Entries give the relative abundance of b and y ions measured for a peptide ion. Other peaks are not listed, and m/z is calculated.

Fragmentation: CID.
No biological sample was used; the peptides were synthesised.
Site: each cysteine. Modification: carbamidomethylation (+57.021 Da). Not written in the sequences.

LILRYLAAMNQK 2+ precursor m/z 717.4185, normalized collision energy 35
227.175 3 b2
275.171 8 y2
340.259 1 b3
388.210 3 y7^2
389.214 20 y3
457.795 3 b8^2
469.742 2 y8^2
496.361 13 b4
520.255 30 y4
523.315 5 b9^2
547.792 5 y9^2
580.336 6 b10^2
591.292 41 y5
604.334 19 y10^2
644.366 22 b11^2
659.424 13 b5
660.876 9 y11^2
662.329 31 y6
772.508 59 b6
775.413 10 y7
843.545 78 b7
914.582 92 b8
938.476 13 y8
1045.623 100 b9
1094.578 4 y9
1159.666 59 b10
1207.662 8 y10
1287.724 35 b11

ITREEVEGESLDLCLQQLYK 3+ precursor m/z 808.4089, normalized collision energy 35
310.176 15 y2
315.166 2 b5^2
340.192 1 y5^2
364.701 1 b6^2
371.240 3 b3
396.734 1 y6^2
423.260 11 y3
429.222 1 b7^2
457.733 2 b8^2
476.750 11 y7^2
500.283 2 b4
522.254 4 b9^2
533.292 7 y8^2
551.319 24 y4
565.770 4 b10^2
590.805 3 y9^2
622.312 7 b11^2
629.325 4 b5
647.347 5 y10^2
679.377 32 y5
690.863 4 y11^2
728.394 9 b6
736.367 21 b13^2
755.385 7 y12^2
792.461 22 y6
816.383 4 b14^2
848.417 3 y14^2
857.436 12 b7
872.925 8 b15^2
914.458 5 b8
936.954 17 b16^2
952.492 31 y7
962.472 3 y16^2
1000.983 32 b17^2
1026.993 2 y17^2
1043.500 9 b9
1057.525 60 b18^2
1065.576 10 y8
1105.044 1 y18^2
1130.532 28 b10
1139.057 100 b19^2
1155.568 2 y19^2
1180.603 14 y9
1243.616 7 b11
1293.687 1 y10
1358.643 3 b12
1380.719 2 y11
1471.728 4 b13

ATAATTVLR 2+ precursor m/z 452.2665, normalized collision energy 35
173.092 38 b2
175.119 62 y1
244.129 13 b3
288.203 40 y2
295.187 4 y5^2
315.166 47 b4
366.224 16 y7^2
387.271 47 y3
416.214 44 b5
416.748 36 y8^2
488.319 84 y4
517.262 18 b6
589.367 98 y5
616.330 20 b7
660.404 51 y6
729.414 29 b8
731.441 100 y7

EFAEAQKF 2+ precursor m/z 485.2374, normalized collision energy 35
166.086 51 y1
277.118 21 b2
294.181 85 y2
347.182 15 y6^2
348.155 5 b3
402.698 36 b7^2
420.716 10 y7^2
422.240 44 y3
477.198 100 b4
493.277 90 y4
548.235 8 b5
622.320 28 y5
676.294 13 b6
693.357 31 y6
804.389 23 b7
840.425 5 y7

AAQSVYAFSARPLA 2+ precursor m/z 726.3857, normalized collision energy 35
300.192 37 y3
456.293 20 y4
457.241 8 b5
527.330 12 y5
576.793 10 b11^2
614.362 17 y6
620.304 4 b6
625.320 5 b12^2
655.349 5 y12^2
681.862 50 b13^2
690.867 8 y13^2
691.341 8 b7
761.430 14 y7
832.468 9 y8
838.409 8 b8
925.441 6 b9
995.531 37 y9
996.479 17 b10
1094.599 2 y10
1152.580 100 b11
1181.631 2 y11

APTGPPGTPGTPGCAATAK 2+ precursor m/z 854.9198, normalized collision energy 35
319.198 2 y3
327.166 2 b4
390.235 3 y4
424.219 2 b5
461.272 2 y5
521.272 1 b6
578.293 4 b7
621.302 2 y6
643.314 7 y14^2
678.324 1 y7
679.341 26 b8
691.840 78 y15^2
720.351 25 y16^2
770.875 5 y17^2
775.377 36 y8
776.394 10 b9
819.401 17 y18^2
833.415 11 b10
876.424 3 y9
933.446 4 y10
934.463 15 b11
1030.499 100 y11
1031.516 32 b12
1131.546 7 y12
1188.568 6 y13
1248.568 2 b14
1285.620 17 y14
1319.605 2 b15
1382.673 7 y15
1390.642 3 b16
1439.695 3 y16
1491.690 2 b17
1540.742 4 y17
1562.727 2 b18

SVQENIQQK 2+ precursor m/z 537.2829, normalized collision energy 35
187.108 8 b2
275.171 13 y2
315.166 11 b3
315.682 2 y5^2
403.230 27 y3
444.209 100 b4
493.767 2 y8^2
516.314 9 y4
558.252 4 b5
630.357 19 y5
671.336 33 b6
759.400 26 y6
799.394 12 b7
887.458 23 y7
927.453 9 b8

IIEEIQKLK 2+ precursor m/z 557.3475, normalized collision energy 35
227.175 16 b2
258.679 2 y4^2
260.197 4 y2
356.218 5 b3
388.292 6 y3
444.263 28 y7^2
485.261 10 b4
500.806 41 y8^2
516.350 12 y4
598.345 4 b5
629.434 16 y5
726.403 4 b6
758.477 26 y6
854.498 6 b7
887.520 100 y7
967.582 17 b8
1000.604 4 y8

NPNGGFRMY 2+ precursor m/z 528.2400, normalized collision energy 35
182.081 9 y1
212.103 10 b2
308.649 11 y4^2
313.122 7 y2
326.146 3 b3
365.671 5 y6^2
372.183 5 b7^2
383.167 3 b4
422.692 10 y7^2
437.703 12 b8^2
440.189 2 b5
469.223 13 y3
471.219 100 y8^2
587.257 3 b6
616.291 10 y4
673.313 14 y5
730.334 49 y6
743.358 6 b7
844.377 16 y7
874.399 7 b8